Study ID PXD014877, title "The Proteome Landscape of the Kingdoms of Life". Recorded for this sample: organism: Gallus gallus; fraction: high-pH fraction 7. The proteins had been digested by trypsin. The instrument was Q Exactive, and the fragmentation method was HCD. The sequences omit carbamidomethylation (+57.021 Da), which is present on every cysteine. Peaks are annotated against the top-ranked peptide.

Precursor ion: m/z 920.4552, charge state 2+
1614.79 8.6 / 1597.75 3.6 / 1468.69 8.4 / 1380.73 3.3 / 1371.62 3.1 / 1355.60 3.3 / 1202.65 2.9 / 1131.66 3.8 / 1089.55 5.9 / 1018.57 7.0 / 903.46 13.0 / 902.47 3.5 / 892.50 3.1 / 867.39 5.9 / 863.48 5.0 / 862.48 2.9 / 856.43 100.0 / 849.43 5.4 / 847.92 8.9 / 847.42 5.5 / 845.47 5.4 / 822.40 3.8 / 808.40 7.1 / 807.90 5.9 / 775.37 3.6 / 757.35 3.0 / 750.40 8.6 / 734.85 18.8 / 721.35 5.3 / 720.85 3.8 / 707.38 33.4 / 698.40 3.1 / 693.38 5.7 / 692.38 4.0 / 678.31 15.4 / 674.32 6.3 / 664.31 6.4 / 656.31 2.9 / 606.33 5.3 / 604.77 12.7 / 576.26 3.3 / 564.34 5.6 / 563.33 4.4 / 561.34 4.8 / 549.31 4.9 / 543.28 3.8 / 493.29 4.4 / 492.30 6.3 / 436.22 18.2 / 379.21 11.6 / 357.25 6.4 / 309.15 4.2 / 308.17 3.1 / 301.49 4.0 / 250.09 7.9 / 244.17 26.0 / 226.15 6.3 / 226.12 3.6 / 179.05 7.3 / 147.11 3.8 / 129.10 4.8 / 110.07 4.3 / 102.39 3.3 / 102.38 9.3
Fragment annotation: 147.11 = y1 | 244.17 = y2 | 357.25 = y3 | 561.34 = y5 | 698.40 = y6 | 845.47 = y7 | 1089.55 = y9 | 1614.79 = y14 | 807.90 = y14++ | 856.43 = y15++ | 226.12 = b3 | 129.10 = y1-H2O | 226.15 = y2-H2O | 1597.75 = y14-NH3 | 847.42 = y15-H2O++ | 847.92 = y15-NH3++ | 110.07 = imm H | 808.40 = y14++ isotope
Best match: GAPPNSNIEDFHGFLPK (confidence 99%)
Modifications: none | Molecular formula: C84H122N22O25 | Matched intensity: 41% | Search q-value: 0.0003 | Residues the ladder does not order: G1-A2, P4-I8, E9-D10, G13-F14